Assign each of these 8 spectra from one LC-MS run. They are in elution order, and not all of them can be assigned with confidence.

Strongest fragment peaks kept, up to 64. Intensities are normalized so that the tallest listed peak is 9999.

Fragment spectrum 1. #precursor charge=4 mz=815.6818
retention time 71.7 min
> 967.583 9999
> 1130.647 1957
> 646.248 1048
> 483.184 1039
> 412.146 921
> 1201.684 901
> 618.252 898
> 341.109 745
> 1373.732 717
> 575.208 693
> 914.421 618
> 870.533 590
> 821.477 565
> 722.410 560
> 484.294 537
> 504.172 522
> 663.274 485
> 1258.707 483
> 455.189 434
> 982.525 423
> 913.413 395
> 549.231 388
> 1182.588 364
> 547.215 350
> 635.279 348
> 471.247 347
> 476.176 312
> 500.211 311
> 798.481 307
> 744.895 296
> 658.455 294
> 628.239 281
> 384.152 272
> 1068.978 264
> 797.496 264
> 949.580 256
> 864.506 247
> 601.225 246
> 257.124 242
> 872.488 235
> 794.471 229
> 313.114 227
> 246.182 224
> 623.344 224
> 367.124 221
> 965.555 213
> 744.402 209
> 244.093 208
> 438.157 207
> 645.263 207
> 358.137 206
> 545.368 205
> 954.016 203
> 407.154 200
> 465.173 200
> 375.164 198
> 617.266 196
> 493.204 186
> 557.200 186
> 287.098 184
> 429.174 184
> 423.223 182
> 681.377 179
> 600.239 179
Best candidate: RWQPLLESDGLGYITAQEHVTPHIGITAR with an M+1 precursor
Confidence in the match: fairly confident, 90%
Molecular formula: C146H228N42O43 | Organism: Ectocarpus siliculosus | Stretches of unproven order: R1-Q3, P4-L5, E7-G10, I14-E18, H19-V20, P22-R29
Fragment matches: b3 = 471.247; b5 = 681.377; b6 = 794.471; y8 = 864.506; y16 2+ = 872.488; y17 2+ = 954.016; y9 = 965.555; y18 2+ = 982.525; b10 = 1182.588; y11 = 1201.684

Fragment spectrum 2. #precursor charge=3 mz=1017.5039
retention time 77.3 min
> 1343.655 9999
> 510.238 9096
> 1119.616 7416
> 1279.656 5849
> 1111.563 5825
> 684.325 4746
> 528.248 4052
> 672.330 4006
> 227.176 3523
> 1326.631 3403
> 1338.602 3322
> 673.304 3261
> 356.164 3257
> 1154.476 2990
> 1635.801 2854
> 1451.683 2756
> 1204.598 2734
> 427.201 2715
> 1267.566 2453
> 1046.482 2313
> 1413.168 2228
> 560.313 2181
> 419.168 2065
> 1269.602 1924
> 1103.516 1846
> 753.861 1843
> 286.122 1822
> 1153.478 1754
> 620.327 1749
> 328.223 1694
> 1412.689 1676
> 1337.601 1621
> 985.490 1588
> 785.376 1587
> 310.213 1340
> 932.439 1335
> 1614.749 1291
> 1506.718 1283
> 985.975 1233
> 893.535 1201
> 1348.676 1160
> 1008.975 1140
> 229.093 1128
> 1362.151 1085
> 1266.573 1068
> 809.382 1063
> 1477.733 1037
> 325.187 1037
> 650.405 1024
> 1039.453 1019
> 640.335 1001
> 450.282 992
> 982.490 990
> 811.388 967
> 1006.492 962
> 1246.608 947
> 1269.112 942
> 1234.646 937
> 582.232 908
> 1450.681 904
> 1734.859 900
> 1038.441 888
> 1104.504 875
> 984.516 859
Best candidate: ILTAN(deam)EGEPLNYVSAENDPEGSVSIFKR
Confidence in the match: fairly confident, 95%
Molecular formula: C133H208N34O48 | Organism: Ectocarpus siliculosus | Stretches of unproven order: G7-E8, P9-L10, N11-Y12, S14-A15, P19-E20, G21-V23, S24-I25, F26-R28
Fragment matches: b2 = 227.176; b3-H2O = 310.213; internal PLN = 325.187; b3 = 328.223; y3 = 450.282; y10 2+ = 560.313; y5 = 650.405; b8-H2O = 811.388; y8 = 893.535; y18 2+ = 1006.492; y20 2+ = 1111.563; y10 = 1119.616; y22 2+ = 1204.598; y11 = 1234.646; y23 2+ = 1269.112; y24 2+ = 1326.631; y12 = 1348.676; y25 2+ = 1362.151; y26 2+ = 1412.689; y13 = 1477.733; y15 = 1635.801; y16 = 1734.859

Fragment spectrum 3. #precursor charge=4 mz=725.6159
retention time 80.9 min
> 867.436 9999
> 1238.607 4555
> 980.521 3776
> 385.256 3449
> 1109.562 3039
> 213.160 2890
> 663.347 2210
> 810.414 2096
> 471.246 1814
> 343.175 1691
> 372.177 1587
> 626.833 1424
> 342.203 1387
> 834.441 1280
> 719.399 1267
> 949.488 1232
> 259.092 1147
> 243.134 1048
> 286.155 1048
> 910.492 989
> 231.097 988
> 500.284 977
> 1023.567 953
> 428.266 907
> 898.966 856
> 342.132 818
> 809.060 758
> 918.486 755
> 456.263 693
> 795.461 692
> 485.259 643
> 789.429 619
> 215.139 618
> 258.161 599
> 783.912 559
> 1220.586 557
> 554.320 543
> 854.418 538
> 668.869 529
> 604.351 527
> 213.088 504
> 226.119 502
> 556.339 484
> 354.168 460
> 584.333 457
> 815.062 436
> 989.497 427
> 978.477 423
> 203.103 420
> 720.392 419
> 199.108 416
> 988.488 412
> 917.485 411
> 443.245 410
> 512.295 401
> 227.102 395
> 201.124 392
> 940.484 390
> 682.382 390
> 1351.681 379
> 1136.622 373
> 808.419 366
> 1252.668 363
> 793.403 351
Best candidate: VWGIPEDGFTETETEALIDLQGHGRK with an M+1 precursor
Confidence in the match: confident, 99%
Molecular formula: C128H196N34O43 | Organism: Ectocarpus siliculosus | Stretches of unproven order: V1-W2, P5-G8, A16-L17, G22-K26
Fragment matches: a2 = 258.161; b2 = 286.155; internal PED = 342.132; internal LID = 342.203; b3 = 343.175; a4 = 428.266; b4 = 456.263; y9 2+ = 512.295; y5 = 554.320; y11 2+ = 604.351; y12 2+ = 668.869; y6 = 682.382; y13 2+ = 719.399; y14 2+ = 783.912; y7 = 795.461; y22 3+ = 815.062; y15 2+ = 834.441; b8 = 854.418; y16 2+ = 898.966; y8 = 910.492; y17-H2O 2+ = 940.484; y17 2+ = 949.488; y9 = 1023.567

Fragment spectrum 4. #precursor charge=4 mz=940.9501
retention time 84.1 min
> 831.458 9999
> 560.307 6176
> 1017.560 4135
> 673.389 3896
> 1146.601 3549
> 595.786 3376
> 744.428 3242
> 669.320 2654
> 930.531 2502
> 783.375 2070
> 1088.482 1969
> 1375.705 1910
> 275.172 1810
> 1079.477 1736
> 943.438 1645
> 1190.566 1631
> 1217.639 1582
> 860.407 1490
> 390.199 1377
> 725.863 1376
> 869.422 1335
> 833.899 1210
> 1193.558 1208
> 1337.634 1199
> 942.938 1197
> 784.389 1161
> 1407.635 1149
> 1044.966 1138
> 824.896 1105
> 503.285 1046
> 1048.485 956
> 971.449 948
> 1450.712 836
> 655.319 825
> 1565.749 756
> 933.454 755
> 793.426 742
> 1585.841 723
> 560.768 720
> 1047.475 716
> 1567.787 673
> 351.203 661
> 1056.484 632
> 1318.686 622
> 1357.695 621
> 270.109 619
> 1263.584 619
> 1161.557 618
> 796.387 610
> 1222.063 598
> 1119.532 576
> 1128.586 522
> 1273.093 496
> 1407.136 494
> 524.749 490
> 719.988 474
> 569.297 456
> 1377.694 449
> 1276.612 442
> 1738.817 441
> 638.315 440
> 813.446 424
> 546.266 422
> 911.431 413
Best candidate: LGLM(ox)DHLHDAAFLDTAMGM(diox)SPLGTAESVSALGLDGAK
Confidence in the match: tentative, 45%
Next best: LGLM(ox)DHLHDAAFLDTAM(diox)GMSPLGTAESVSALGLDGAK - doubtful, 35%; another sequence or form - doubtful, 20%
These differ only in where the modification sits.
Organism: Ectocarpus siliculosus
Fragment matches (first sequence): y3 = 275.172; y4 = 390.199; y5 = 503.285; b9 2+ = 524.749; b5 = 546.266; y6 = 560.307; internal PLGTAE = 569.297; b11 2+ = 595.786; b12 2+ = 669.320; y7 = 673.389; b13 2+ = 725.863; y8 = 744.428; b14 2+ = 783.375; y17 2+ = 793.426; y9-H2O = 813.446; b15-H2O 2+ = 824.896; y9 = 831.458; b15 2+ = 833.899; b16-H2O 2+ = 860.407; b16 2+ = 869.422; y10 = 930.531; b8 = 933.454; y11 = 1017.560; b19 2+ = 1044.966; b9 = 1048.485; b20-H2O 2+ = 1079.477; b20 2+ = 1088.482; b10 = 1119.532; y12-H2O = 1128.586; y12 = 1146.601; b11 = 1190.566; b22 2+ = 1193.558; y13 = 1217.639; b23 2+ = 1222.063; b24-H2O 2+ = 1263.584; y14 = 1318.686; b12 = 1337.634; y15-H2O = 1357.695; y15 = 1375.705; b27-H2O 2+ = 1407.136; b27-H2O 2+ isotope = 1407.635; b13 = 1450.712; b14 = 1565.749; y17 = 1585.841

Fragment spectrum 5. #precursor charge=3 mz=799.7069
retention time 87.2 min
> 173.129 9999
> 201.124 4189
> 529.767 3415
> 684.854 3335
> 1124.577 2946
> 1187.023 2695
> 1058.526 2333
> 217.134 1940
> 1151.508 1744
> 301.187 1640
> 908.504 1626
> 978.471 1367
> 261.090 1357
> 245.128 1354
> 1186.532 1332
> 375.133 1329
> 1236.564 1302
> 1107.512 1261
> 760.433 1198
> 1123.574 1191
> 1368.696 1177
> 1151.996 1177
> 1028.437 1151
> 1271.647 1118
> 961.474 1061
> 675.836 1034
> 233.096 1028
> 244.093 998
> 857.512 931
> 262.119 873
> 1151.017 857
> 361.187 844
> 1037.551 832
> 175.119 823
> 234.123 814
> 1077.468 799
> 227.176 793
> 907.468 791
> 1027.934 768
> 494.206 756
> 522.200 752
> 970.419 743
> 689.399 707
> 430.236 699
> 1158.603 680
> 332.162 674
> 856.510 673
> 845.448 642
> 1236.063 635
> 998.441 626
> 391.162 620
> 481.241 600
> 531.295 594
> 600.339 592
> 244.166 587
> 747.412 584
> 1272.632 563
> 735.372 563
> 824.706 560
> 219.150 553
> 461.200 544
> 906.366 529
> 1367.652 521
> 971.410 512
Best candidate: SDQVTYGPFEDVPPFADGGELR with an M+1 precursor
Confidence in the match: tentative, 60%
Next best: another sequence or form - tentative, 40%
Fragment matches: y1 = 175.119; y9 2+ = 481.241; y10 2+ = 529.767; y9 = 961.474; y10 = 1058.526; y12 = 1272.632

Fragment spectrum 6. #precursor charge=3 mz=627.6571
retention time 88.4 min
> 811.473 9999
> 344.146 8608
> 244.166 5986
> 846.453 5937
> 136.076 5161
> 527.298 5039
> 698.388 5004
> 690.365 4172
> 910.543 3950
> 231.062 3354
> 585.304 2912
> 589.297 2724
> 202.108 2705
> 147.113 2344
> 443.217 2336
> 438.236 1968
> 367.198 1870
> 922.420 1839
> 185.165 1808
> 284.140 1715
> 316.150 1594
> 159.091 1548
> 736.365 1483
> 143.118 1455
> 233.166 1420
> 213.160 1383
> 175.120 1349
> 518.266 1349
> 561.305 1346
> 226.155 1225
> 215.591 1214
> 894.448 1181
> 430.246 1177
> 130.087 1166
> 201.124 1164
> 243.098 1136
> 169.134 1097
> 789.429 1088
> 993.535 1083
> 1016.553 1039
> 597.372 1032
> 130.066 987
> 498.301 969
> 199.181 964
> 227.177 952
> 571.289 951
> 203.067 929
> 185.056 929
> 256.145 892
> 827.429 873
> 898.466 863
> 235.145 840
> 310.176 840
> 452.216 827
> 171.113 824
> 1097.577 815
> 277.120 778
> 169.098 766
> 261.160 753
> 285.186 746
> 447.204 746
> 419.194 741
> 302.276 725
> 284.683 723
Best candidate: APASYVFEGIGVYPWPK
Confidence in the match: confident, 99%
Molecular formula: C93H129N19O23 | Organism: Ectocarpus siliculosus | Stretches of unproven order: A1-P2, A3-V6
Fragment matches: y1-NH3 = 130.087; imm. Y = 136.076; y1 = 147.113; imm. W = 159.091; b2 = 169.098; y2-H2O = 226.155; y2 = 244.166; internal PASY = 419.194; y3 = 430.246; internal YPW = 447.204; internal PASYV = 518.266; y4 = 527.298; a6 = 561.305; b6-H2O = 571.289; b6 = 589.297; y5 = 690.365; b7 = 736.365; y6 = 789.429; y7 = 846.453; b9 = 922.420; y9 = 1016.553

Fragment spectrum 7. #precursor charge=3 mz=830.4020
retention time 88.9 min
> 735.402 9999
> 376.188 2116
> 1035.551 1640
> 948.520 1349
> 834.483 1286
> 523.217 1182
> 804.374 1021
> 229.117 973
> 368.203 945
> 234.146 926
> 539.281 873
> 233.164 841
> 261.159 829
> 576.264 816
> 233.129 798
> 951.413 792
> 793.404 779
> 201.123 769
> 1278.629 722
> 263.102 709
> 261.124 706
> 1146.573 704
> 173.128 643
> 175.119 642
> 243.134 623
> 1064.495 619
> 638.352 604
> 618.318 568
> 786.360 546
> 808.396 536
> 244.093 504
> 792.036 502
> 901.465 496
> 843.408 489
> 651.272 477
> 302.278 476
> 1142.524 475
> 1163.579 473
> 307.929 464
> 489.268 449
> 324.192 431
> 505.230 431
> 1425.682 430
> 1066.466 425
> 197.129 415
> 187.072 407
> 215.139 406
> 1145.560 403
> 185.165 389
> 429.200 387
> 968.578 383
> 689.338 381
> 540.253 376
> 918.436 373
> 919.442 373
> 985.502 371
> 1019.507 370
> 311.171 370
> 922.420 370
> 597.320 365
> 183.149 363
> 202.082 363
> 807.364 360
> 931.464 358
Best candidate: no peptide assigned

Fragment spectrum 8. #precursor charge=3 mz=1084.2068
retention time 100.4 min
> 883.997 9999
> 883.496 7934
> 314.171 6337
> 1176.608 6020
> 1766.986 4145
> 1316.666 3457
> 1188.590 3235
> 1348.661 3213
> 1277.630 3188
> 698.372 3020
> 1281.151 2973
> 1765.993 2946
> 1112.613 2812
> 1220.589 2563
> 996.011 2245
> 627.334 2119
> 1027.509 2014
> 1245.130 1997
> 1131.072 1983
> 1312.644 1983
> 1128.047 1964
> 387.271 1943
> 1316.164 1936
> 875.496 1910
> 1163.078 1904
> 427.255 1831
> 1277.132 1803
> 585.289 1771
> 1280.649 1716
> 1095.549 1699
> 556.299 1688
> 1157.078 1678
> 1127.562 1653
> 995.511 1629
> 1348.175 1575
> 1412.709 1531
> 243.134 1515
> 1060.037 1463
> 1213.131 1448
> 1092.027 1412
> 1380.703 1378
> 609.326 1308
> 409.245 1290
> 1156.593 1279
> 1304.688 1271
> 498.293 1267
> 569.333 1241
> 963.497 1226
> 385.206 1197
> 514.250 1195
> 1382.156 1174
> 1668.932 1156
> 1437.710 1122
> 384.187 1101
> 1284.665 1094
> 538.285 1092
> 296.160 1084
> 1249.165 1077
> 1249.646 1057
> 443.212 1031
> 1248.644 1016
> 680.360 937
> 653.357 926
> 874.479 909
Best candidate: EALLEAALDAAEGADMLM(diox)VKPGM(ox)PYLDVIR
Confidence in the match: tentative, 40%
Next best: EALLEAALDAAEGADM(diox)LMVKPGM(ox)PYLDVIR - doubtful, 25%; EALLEAALDAAEGADM(diox)LMVKP(ox)GMPYLDVIR - doubtful, 20%
These differ only in where the modification sits.
Organism: Ectocarpus siliculosus
Fragment matches (first sequence): b3-H2O = 296.160; b3 = 314.171; internal LEAA = 385.206; y3 = 387.271; b4-H2O = 409.245; b4 = 427.255; b5-H2O = 538.285; b5 = 556.299; b6-H2O = 609.326; b6 = 627.334; b7-H2O = 680.360; b7 = 698.372; y7 = 875.496; y16 2+ = 963.497; y18-CH4SO 2+ = 995.511; y18-CH4SO 2+ isotope = 996.011; y18 2+ = 1027.509; y19-CH4SO 2+ = 1060.037; y19 2+ = 1092.027; y20-CH4SO 2+ = 1095.549; y10-CH4SO = 1112.613; y20 2+ = 1127.562; y21-CH4SO 2+ = 1131.072; y21 2+ = 1163.078; y10 = 1176.608; y22-CH4SO 2+ = 1188.590; y22 2+ = 1220.589; y23-CH4SO 2+ = 1245.130; y23 2+ = 1277.132; y23 2+ isotope = 1277.630; y24-CH4SO 2+ = 1280.649; y24-CH4SO 2+ isotope = 1281.151; y11 = 1304.688; y24 2+ = 1312.644; y25-CH4SO 2+ = 1316.164; y25-CH4SO 2+ isotope = 1316.666; y25 2+ = 1348.175; y26 2+ = 1412.709

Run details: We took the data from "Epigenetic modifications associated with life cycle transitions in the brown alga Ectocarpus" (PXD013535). Source species: Ectocarpus siliculosus. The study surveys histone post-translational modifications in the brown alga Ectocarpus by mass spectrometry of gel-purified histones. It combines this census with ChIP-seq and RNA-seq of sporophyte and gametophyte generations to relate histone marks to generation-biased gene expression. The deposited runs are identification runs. Proteolysis was carried out with trypsin. Setup: Q Exactive HF-X, HCD.